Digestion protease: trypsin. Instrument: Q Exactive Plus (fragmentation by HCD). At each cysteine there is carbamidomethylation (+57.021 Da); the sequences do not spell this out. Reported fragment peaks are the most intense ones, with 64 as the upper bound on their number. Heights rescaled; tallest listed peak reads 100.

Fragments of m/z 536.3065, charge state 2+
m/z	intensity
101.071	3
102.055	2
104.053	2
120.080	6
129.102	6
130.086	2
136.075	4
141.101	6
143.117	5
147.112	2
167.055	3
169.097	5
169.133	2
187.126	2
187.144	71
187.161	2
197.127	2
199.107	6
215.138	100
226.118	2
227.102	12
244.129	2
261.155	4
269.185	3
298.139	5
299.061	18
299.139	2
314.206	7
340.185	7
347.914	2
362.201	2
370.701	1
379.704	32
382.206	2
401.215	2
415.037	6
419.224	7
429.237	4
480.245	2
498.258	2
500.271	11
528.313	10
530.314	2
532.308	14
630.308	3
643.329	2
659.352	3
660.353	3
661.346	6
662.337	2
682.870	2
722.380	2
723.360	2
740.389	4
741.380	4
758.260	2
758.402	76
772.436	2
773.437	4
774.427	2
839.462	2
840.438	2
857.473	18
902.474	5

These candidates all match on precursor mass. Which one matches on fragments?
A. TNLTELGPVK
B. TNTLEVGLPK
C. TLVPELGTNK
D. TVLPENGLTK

TLVPELGTNK, labeled C.

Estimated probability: 0.99
Peaks accounted for:
147.112  y1
261.155  y2
362.201  y3
419.224  y4
532.308  y5
661.346  y6
758.402  y7
379.704  y7++
857.473  y8
429.237  y8++
215.138  b2
314.206  b3
129.102  y1-H2O
130.086  y1-NH3
244.129  y2-NH3
401.215  y4-H2O
740.389  y7-H2O
741.380  y7-NH3
370.701  y7-H2O++
839.462  y8-H2O
840.438  y8-NH3
197.127  b2-H2O
187.144  a2
199.107  int PE-CO
227.102  int PE
340.185  int PEL
102.055  imm E
Another precursor seems to contribute: APEIMPGLNK (2+), giving b2 169.097, b3 298.139, y5 528.313, y6 659.352, y7 772.436